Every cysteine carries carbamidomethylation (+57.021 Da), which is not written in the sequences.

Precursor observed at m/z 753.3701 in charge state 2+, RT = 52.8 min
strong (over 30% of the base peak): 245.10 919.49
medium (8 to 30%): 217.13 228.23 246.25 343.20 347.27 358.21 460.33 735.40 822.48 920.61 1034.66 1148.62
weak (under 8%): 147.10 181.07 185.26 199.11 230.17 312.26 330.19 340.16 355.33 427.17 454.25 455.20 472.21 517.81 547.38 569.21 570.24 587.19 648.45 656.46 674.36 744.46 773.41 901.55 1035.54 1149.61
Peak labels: y1 +K at 147.10 | y2 +V at 246.25 | y3 +T at 347.27 | y4 +L at 460.33 | y5 +S at 547.38 | y6 +T at 648.45 | y7 +S at 735.40 | y8 +S at 822.48 | y9 +P at 919.49 | y10 +D at 1034.66 | y10++ at 517.81 | y11 +N at 1148.62 | b2 +DE at 245.10 | b3 +L at 358.21 | b4 +N at 472.21 | b5 +D at 587.19 | y2-H2O at 228.23 | y9-H2O at 901.55 | b3-H2O at 340.16 | b4-H2O at 454.25 | b5-H2O at 569.21 | a2 at 217.13 | precursor-H2O++ at 744.46 | y9 13C at 920.61 | y10 13C at 1035.54 | y11 13C at 1149.61
Plausible peptides:
1. DELNDPSSTSLTVK, 99%
Precursor error: -0.0 ppm; Matched intensity: 86%; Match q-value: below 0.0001; Measured neutral mass: 1504.726 Da; Stretches of unproven order: D1-E2

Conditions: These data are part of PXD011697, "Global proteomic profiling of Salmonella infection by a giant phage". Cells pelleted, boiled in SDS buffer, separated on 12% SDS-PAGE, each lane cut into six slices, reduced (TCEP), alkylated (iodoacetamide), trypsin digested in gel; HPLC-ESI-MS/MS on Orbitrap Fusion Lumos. Recorded for this sample: organism: Salmonella enterica serovar Typhimurium; material: cells; medium: M9CA medium with glucose. The digestion used trypsin. Spectra were acquired on Orbitrap Fusion Lumos. Low-resolution MS/MS; allow 0.5 m/z on fragment masses.